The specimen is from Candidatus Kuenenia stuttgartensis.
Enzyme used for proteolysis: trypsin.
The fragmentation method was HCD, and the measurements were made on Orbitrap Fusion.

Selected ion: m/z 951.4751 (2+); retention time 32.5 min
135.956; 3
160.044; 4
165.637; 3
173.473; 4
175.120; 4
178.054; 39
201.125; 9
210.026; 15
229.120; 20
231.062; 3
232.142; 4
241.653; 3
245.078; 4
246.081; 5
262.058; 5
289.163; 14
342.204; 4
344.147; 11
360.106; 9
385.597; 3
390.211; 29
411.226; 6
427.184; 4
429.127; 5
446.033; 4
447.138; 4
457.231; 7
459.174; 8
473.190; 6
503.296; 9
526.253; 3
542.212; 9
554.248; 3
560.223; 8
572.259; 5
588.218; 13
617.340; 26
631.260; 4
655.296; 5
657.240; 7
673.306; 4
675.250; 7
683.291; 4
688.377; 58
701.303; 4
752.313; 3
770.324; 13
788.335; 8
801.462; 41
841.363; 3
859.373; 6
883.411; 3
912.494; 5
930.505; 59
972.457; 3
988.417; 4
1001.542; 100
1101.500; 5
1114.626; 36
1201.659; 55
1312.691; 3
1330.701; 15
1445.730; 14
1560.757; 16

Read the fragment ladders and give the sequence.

The neutral mass is 1900.936 Da for the 2+ precursor at m/z 951.4751.

y series, C-terminal end first, starting from the mass of water plus a proton (19.018):
y1 175.120: +156.102 = R
y2 232.142: +57.022 = G
y3 289.163: +57.021 = G
y4 390.211: +101.048 = T
y5 503.296: +113.085 = L/I
y6 617.340: +114.044 = N
y7 688.377: +71.037 = A
y8 801.462: +113.085 = L/I
y9 930.505: +129.043 = E
y10 1001.542: +71.037 = A
y11 1114.626: +113.084 = L/I
y12 1201.659: +87.033 = S
y13 1330.701: +129.042 = E
y14 1445.730: +115.029 = D
y15 1560.757: +115.027 = D
The gap from the last y ion to the whole peptide (MH+) is 341.19, which corresponds to unidentified residues

b series | from N-terminus | start H+ (1.007):
b2 229.120: +228.113 = tentatively D + L/I, or E + V, or M + P, order unknown
b3 342.204: +113.084 = L/I
b4 457.231: +115.027 = D
b5 572.259: +115.028 = D
b6 701.303: +129.044 = E
b7 788.335: +87.032 = S
b9 972.457: +184.122 = tentatively A + L/I, order unknown
b10 1101.500: +129.043 = E

These singly charged ions give only part of the sequence: {228.113}LDDESLAELANLTGGR. I and L are not distinguished.

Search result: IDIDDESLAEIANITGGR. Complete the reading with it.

ID weighs 228.111, for the gap of 228.113.
The peptide's calculated mass is 1900.938 Da.

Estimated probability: 99%
Identified fragments:
- 175.120: y1
- 201.125: a2
- 229.120: b2
- 231.062: DD internal
- 232.142: y2
- 245.078: DE internal
- 289.163: y3
- 342.204: b3
- 344.147: DID internal
- 360.106: DDE internal
- 390.211: y4
- 447.138: DDES internal
- 457.231: b4
- 459.174: DIDD internal
- 473.190: IDDE internal
- 503.296: y5
- 554.248: b5-H2O
- 572.259: b5
- 617.340: y6
- 673.306: a6
- 683.291: b6-H2O
- 688.377: y7
- 701.303: b6
- 770.324: b7-H2O
- 788.335: b7
- 801.462: y8
- 883.411: b8-H2O
- 912.494: y9-H2O
- 930.505: y9
- 972.457: b9
- 1001.542: y10
- 1101.500: b10
- 1114.626: y11
- 1201.659: y12
- 1312.691: y13-H2O
- 1330.701: y13
- 1445.730: y14
- 1560.757: y15